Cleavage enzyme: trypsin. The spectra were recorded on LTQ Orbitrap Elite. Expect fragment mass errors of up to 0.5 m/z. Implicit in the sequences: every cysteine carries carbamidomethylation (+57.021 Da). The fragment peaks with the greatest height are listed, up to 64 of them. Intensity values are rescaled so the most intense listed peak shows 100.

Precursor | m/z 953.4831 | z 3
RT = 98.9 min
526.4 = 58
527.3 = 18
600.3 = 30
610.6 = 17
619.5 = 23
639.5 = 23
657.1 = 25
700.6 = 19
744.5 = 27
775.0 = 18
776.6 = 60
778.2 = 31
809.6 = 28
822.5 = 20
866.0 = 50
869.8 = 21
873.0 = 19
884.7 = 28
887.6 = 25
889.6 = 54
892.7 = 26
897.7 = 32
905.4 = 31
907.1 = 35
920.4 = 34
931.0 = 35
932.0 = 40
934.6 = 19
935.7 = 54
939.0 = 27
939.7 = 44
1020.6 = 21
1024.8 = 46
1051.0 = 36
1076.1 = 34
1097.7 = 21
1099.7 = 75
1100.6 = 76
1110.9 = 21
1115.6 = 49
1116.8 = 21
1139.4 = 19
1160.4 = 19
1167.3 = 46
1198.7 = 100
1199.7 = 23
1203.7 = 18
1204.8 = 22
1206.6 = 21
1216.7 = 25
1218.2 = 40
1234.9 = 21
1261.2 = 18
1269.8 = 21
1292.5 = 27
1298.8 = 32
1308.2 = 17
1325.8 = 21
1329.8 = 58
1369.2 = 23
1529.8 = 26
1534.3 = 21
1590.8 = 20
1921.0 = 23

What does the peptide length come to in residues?
The peptide is 23 residues long.

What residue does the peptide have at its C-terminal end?
That is arginine (R).

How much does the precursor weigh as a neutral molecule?
Taking the proton mass 1.00728 off the m/z and then multiplying by 3 gives 2857.427 Da.

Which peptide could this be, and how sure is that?
ILFDERDLLTIMEAVCYHLTSYR [0.90]

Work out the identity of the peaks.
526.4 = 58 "y4"
527.3 = 18 "y4 M+1"
600.3 = 30 "?"
610.6 = 17 "?"
619.5 = 23 "?"
639.5 = 23 "y5"
657.1 = 25 "?"
700.6 = 19 "?"
744.5 = 27 "?"
775.0 = 18 "?"
776.6 = 60 "y6"
778.2 = 31 "?"
809.6 = 28 "?"
822.5 = 20 "?"
866.0 = 50 "?"
869.8 = 21 "?"
873.0 = 19 "?"
884.7 = 28 "?"
887.6 = 25 "?"
889.6 = 54 "b7"
892.7 = 26 "?"
897.7 = 32 "?"
905.4 = 31 "?"
907.1 = 35 "?"
920.4 = 34 "?"
931.0 = 35 "?"
932.0 = 40 "?"
934.6 = 19 "?"
935.7 = 54 "?"
939.0 = 27 "?"
939.7 = 44 "y7"
1020.6 = 21 "?"
1024.8 = 46 "?"
1051.0 = 36 "?"
1076.1 = 34 "?"
1097.7 = 21 "b9-H2O"
1099.7 = 75 "y8"
1100.6 = 76 "?"
1110.9 = 21 "b18^2"
1115.6 = 49 "b9"
1116.8 = 21 "b9 M+1"
1139.4 = 19 "?"
1160.4 = 19 "?"
1167.3 = 46 "b19^2"
1198.7 = 100 "y9"
1199.7 = 23 "y9 M+1"
1203.7 = 18 "?"
1204.8 = 22 "?"
1206.6 = 21 "?"
1216.7 = 25 "b10"
1218.2 = 40 "?"
1234.9 = 21 "?"
1261.2 = 18 "b21^2"
1269.8 = 21 "y10"
1292.5 = 27 "?"
1298.8 = 32 "?"
1308.2 = 17 "?"
1325.8 = 21 "?"
1329.8 = 58 "b11"
1369.2 = 23 "?"
1529.8 = 26 "y12"
1534.3 = 21 "?"
1590.8 = 20 "?"
1921.0 = 23 "?"

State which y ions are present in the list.
y4, y5, y6, y7, y8, y9, y10 and y12.

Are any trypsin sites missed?
1 in total, after R6.

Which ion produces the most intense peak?
That's y9 at m/z 1198.7, in other words the last 9 residues (VCYHLTSYR), charge 1+.

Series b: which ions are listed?
b7, b9, b10, b11, b18, b19 and b21.